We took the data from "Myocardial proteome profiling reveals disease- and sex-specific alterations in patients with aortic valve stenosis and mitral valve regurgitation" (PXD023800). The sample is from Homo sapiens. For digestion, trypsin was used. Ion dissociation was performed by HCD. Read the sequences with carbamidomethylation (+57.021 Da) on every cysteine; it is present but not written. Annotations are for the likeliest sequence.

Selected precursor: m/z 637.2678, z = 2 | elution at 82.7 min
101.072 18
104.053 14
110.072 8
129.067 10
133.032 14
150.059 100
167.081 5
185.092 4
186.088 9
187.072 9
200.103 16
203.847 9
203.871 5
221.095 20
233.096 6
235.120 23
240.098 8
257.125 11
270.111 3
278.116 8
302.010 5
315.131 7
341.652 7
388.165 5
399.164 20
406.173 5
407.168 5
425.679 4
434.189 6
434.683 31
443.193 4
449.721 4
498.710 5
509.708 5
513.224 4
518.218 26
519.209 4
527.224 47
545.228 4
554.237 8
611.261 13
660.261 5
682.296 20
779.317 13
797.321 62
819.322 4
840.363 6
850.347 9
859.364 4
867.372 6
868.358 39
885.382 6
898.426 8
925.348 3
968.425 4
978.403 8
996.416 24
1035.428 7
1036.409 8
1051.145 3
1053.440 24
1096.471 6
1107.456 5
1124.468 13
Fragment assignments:
  101.072 imm(Q)
  104.053 imm(M)
  110.072 imm(H)
  129.067 internal-GA
  150.059 y1
  186.088 internal-QG
  187.072 internal-AD
  200.103 internal-AQ
  221.095 y2
  235.120 b2
  257.125 internal-AQG
  270.111 internal-PGD
  278.116 y3
  315.131 internal-DAQ
  341.652 b7²⁺
  388.165 y4-H2O
  399.164 b8²⁺
  406.173 y4
  407.168 b4
  425.679 b9-H2O²⁺
  434.683 b9²⁺
  498.710 b10²⁺
  518.218 b11-H2O²⁺
  527.224 b11²⁺
  554.237 b5
  611.261 b6
  682.296 b7
  779.317 b8-H2O
  797.321 b8
  840.363 a9
  850.347 b9-H2O
  867.372 y9
  868.358 b9
  968.425 a10
  978.403 b10-H2O
  996.416 b10
  1035.428 b11-H2O
  1036.409 b11-NH3
  1053.440 b11
  1107.456 b12-NH3
  1124.468 b12
Peptide candidates:
- HPGDFGADAQGAM, 99%
Modifications: none | Calculated mass: 1272.5193 Da | Mass error: +1.3 ppm | Matched intensity: 84% | Bonds covered: 10 of 12 | Observed mass: 1272.521 Da | Specificity: one end was not made by the enzyme | Stretches of unproven order: H1-P2, G3-D4